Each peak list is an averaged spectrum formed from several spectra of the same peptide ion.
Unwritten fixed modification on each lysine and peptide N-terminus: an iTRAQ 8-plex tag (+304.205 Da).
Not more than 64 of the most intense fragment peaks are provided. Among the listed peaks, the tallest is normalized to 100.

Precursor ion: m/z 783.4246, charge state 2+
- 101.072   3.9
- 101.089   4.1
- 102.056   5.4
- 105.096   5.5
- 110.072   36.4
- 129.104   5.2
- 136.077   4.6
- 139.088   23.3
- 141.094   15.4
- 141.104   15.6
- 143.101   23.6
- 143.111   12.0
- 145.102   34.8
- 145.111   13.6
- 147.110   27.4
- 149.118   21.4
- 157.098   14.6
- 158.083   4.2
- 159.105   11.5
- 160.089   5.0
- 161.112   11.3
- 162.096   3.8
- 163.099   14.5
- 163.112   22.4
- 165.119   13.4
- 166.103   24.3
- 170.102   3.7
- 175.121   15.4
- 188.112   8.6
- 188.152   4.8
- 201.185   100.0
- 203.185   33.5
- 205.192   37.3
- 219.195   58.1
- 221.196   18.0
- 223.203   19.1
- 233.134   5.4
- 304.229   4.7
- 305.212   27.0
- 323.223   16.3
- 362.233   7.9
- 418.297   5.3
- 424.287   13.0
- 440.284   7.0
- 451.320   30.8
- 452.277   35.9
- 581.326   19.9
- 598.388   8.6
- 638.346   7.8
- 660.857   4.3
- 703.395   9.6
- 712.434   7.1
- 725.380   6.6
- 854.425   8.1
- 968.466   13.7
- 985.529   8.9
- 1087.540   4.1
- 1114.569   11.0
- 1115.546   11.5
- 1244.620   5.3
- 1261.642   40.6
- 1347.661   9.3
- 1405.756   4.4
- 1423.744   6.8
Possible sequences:
1. FEGSENFK | 99%
Modified residues: only the fixed ones | Chemical formula: C57[13C]14H108N16[15N]2O21 | Calculated mass: 1564.8347 Da | Explained intensity: 22% | Bond coverage: 7 of 7 | Source protein: ADP-L-glycero-D-manno-heptose-6-epimerase (hldD, P67910) | Protein positions: 201-208 | Order not shown by the fragments: none
Explained peaks: y1 451.320; y2 598.388; y3 712.434; y6 985.529; y7 1114.569; b1 452.277; b2 581.326; b3 638.346; b4 725.380; b5 854.425; b6 968.466; b7 1115.546; a1 424.287; a7 1087.540; imm. E 102.056; whole tag 305.212

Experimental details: The sample was obtained from Escherichia coli. The experiment used HCD for fragmentation.